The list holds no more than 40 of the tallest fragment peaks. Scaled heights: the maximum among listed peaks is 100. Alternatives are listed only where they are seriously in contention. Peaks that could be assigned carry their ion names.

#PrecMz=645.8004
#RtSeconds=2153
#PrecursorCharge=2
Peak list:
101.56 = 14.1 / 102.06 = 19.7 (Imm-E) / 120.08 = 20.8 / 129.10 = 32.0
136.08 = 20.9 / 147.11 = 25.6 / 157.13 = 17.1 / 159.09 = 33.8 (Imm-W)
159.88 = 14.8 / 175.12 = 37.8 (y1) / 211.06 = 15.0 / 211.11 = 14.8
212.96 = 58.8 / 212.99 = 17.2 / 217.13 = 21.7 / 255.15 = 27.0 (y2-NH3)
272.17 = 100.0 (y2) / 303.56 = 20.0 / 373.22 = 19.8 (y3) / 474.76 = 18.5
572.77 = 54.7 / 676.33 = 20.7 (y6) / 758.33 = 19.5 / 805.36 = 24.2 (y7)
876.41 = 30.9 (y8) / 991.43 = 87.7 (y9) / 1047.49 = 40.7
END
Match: WIDAESTDTPR
Reliability: 99%
Modifications: none; Calculated monoisotopic mass: 1289.5888 Da; Mass error: -2.0 ppm; Residues whose order the peaks leave open: W1-I2, S6-D8

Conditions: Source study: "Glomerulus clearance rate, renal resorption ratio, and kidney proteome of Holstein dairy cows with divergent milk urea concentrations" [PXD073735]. Species sampled: Bos taurus. Conditions of this sample: strain: German Holstein; material: kidney cortex and medulla; medium: total mixed ration, 15% crude protein. The protease used was trypsin. MS used: Q Exactive HF.